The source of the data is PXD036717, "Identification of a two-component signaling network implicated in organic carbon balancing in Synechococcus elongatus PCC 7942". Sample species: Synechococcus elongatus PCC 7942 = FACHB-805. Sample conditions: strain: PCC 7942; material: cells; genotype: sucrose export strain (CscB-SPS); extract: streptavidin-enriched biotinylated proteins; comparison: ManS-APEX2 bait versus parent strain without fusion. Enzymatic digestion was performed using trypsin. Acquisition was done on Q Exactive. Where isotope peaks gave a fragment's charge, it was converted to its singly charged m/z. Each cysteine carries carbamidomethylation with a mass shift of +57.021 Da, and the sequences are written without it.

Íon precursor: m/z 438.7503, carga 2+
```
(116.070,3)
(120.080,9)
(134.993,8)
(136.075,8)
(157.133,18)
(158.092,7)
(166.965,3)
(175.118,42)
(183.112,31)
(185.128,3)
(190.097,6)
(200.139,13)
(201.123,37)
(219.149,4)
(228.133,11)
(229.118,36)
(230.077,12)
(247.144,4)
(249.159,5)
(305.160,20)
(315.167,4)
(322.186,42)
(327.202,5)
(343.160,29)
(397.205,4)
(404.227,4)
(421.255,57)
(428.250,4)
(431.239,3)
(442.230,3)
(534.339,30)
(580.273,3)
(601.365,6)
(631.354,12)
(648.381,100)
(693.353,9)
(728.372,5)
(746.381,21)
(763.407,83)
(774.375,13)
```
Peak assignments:
m/z 175.118: y_1
m/z 322.186: y_2
m/z 421.255: y_3
m/z 534.339: y_4
m/z 648.381: y_5
m/z 763.407: y_6
m/z 229.118: b_2
m/z 343.160: b_3
m/z 158.092: y_1-17
m/z 305.160: y_2-17
m/z 404.227: y_3-17
m/z 631.354: y_5-17
m/z 746.381: y_6-17
m/z 201.123: a_2
m/z 315.167: a_3
m/z 200.139: int(NL-28)
m/z 219.149: int(VF-28)
m/z 228.133: int(NL)
m/z 230.077: int(DN)
m/z 247.144: int(VF)
m/z 327.202: int(NLV)
m/z 442.230: int(DNLV)
m/z 120.080: immonium F
Candidates:
1. LDNLVFR, 0.99
Error: -0.5 ppm; Bond coverage: 6 of 6; Source protein: Small ribosomal subunit protein uS4 (rpsD, Q31N52); Residues: 92-98; Observed mass: 875.486 Da; Stretches of unproven order: none